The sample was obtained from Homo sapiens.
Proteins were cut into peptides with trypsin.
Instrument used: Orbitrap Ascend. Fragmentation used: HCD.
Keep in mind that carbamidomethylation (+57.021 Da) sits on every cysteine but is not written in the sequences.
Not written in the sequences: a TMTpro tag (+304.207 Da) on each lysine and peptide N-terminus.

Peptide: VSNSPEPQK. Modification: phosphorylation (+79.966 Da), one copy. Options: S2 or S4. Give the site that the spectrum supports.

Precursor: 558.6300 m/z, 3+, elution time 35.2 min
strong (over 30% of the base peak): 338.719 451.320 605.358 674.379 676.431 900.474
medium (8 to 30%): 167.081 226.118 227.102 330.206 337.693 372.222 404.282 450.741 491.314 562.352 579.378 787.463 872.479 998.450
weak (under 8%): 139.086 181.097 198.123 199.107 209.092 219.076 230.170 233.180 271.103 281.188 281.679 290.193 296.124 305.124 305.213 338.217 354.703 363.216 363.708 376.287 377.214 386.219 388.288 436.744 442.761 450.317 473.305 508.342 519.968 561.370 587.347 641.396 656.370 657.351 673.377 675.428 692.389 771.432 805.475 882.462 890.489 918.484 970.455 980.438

Supporting ion data: b2 at 491.314 and b3 at 605.358. Fit: S4, not S2. S4 is the modified position, so the peptide reads VSNS[Phospho]PEPQK.

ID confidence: high, 99%
Interpreted peaks:
198.123: int PQ-CO
199.107: int PE-CO
209.092: int PE-H2O
226.118: int PQ
227.102: int PE
281.679: y2-NH3^2
290.193: y2^2
305.213: intact tag
330.206: y3-NH3^2
338.719: y3^2
376.287: a1
404.282: b1
442.761: y5-H2O^2
451.320: y1
473.305: b2-H2O
491.314: b2
561.370: y2-H2O
562.352: y2-NH3
579.378: y2
587.347: b3-H2O
605.358: b3
674.379: b4-H3PO4
676.431: y3
771.432: b5-H3PO4
787.463: y4-H2O
805.475: y4
900.474: b6-H3PO4
970.455: a6
980.438: b6-H2O
998.450: b6